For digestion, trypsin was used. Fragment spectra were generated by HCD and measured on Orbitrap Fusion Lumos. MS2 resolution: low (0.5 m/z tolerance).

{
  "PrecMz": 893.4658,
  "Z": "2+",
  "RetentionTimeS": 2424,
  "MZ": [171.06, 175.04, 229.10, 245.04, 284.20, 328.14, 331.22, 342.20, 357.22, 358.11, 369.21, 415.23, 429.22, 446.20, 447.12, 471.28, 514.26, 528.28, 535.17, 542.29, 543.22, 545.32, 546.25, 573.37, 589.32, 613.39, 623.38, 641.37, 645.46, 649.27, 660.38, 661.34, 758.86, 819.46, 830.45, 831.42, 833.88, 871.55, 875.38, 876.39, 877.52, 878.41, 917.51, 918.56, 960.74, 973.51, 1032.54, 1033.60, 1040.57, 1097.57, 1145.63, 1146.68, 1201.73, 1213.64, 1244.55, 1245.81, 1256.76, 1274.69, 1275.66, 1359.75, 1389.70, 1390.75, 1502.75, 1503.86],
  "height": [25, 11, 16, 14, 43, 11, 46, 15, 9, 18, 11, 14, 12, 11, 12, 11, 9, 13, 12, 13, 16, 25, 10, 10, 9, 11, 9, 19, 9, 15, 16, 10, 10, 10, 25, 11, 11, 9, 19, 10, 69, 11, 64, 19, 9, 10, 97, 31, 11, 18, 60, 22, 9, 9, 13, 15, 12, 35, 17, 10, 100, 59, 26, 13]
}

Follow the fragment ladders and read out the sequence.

For the precursor at m/z 893.4658 in charge state 2+, the neutral mass is 1784.917 Da.

y ladder, starting at 19.018 for water plus a proton, read from the C-terminus:
y1 175.04: +156.02 = R
y ion 331.22: +156.18 = a gap that may be R, or G + V (this step gives no order)
y ion 446.20: +114.98 = D
y ion 545.32: +99.12 = V
y ion 660.38: +115.06 = D
y ion 830.45: +170.07 = a gap that may be A + V, or G + L/I (this step gives no order)
y ion 917.51: +87.06 = S
y ion 1032.54: +115.03 = D
y ion 1145.63: +113.09 = L/I
y ion 1274.69: +129.06 = E
y ion 1389.70: +115.01 = D
y ion 1502.75: +113.05 = L/I
Remaining mass between the last y ion and MH+: 283.17 = a gap that may be P + W (this step gives no order)

Take a proton (1.007) as the start and read the b series from the N-terminus:
b2 171.06: +170.05 = a gap that may be A + V, or G + L/I (this step gives no order)
b3 284.20: +113.14 = L/I
b ion 641.37: +357.17 = a gap, left open

Together the steps give <gap 170.05>LLDELDS<gap 170.07>DVD<gap 156.18>R, with each open stretch written as its mass. L = Leu or Ile.

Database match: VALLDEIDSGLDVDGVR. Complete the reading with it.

- VA: calculated 170.106, observed 170.05
- GL: calculated 170.106, observed 170.07
- GV: calculated 156.090, observed 156.18
Peptide mass: 1784.916 Da (calculated).

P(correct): 99%
What each peak is: 175.04 = y1, 331.22 = y3, 446.20 = y4, 545.32 = y5, 660.38 = y6, 830.45 = y8, 917.51 = y9, 1032.54 = y10, 1145.63 = y11, 573.37 = y11^2, 1274.69 = y12, 1389.70 = y13, 1502.75 = y14, 171.06 = b2, 284.20 = b3, 641.37 = b6, 429.22 = y4-NH3, 528.28 = y5-NH3, 623.38 = b6-H2O, 369.21 = a4, 613.39 = a6, 1213.64 = a12, 546.25 = y5 13C, 831.42 = y8 13C, 918.56 = y9 13C, 1033.60 = y10 13C, 1146.68 = y11 13C, 1275.66 = y12 13C, 1390.75 = y13 13C, 1503.86 = y14 13C